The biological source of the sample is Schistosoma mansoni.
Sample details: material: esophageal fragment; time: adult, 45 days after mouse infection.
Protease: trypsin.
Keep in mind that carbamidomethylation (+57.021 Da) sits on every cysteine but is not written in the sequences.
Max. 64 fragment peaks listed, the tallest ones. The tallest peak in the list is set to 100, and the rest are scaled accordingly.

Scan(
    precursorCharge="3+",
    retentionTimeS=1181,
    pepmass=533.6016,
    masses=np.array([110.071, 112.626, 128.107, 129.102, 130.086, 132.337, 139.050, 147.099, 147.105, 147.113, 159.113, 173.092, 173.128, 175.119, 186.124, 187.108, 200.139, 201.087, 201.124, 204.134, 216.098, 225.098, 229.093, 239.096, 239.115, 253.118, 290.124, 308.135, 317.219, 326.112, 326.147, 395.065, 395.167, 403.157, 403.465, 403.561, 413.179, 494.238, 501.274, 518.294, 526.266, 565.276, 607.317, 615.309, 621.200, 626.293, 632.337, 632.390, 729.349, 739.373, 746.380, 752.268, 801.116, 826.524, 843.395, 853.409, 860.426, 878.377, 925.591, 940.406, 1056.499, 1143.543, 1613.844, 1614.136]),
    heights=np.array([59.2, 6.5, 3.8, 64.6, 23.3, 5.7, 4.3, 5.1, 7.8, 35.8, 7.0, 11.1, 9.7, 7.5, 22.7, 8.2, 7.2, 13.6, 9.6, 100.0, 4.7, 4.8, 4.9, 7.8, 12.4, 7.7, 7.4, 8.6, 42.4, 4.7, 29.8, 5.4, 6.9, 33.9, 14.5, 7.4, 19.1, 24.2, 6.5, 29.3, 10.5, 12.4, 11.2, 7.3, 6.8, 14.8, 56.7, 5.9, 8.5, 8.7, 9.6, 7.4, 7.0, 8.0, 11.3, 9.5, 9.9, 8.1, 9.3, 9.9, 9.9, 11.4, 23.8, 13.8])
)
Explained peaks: y1 147.113; y2 204.134; y3 317.219; y3++ 159.113; y5 518.294; y6 632.337; y7 746.380; y8 860.426; b2 201.124; b5 526.266; b7 739.373; b8 853.409; y1-H2O 129.102; y1-NH3 130.086; y2-H2O 186.124; y2-NH3 187.108; y6-NH3 615.309; y7-NH3 729.349; y8-NH3 843.395; y10-NH3 1056.499; y11-NH3 1143.543; b6-H2O 607.317; a2 173.128; HS internal 225.098; NN internal 229.093; TH internal 239.115; STH-H2O internal 308.135; STH internal 326.147; STHS internal 413.179; immonium H 110.071
First choice: ISTHSVNNNNSNIGK
How sure: 99%
Chemical formula: C64H107N23O25
Cleavages seen: 9 of 14